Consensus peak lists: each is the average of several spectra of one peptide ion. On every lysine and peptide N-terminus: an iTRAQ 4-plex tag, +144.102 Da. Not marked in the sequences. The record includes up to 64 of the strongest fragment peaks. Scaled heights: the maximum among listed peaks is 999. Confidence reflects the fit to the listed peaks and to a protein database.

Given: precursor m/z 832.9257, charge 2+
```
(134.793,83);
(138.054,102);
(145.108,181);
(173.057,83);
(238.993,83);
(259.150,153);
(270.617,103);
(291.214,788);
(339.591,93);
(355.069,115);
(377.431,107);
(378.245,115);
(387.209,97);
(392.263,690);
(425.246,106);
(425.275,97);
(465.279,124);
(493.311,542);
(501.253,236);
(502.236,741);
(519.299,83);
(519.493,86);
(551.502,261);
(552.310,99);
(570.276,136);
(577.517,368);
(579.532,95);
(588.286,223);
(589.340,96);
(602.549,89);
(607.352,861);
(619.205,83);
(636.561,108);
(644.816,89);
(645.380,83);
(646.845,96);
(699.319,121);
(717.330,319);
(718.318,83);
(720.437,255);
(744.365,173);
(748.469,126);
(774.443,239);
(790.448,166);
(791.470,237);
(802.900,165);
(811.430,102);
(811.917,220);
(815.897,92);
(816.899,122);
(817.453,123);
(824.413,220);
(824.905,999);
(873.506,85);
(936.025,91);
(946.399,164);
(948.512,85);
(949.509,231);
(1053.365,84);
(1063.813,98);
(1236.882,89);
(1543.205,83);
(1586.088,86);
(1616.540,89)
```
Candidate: NQNSENNINTTK
P(correct): 99%
Formula: C61[13C]6H113N21[15N]2O26
Explained intensity: 41%
Bond coverage: 10 of 11
Order taken from the database: none
Peak labels: tag ion = 145.108, b1 = 259.150, y1 = 291.214, b2 = 387.209, y2 = 392.263, y3 = 493.311, b3 = 501.253, b4-H2O = 570.276, b4 = 588.286, y4-H2O = 589.340, y4 = 607.352, b5-H2O = 699.319, b5 = 717.330, y5 = 720.437, y6-NH3 = 817.453, precursor-NH3(2+) = 824.413

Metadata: The material is from Plasmodium falciparum. Fragmentation used: HCD.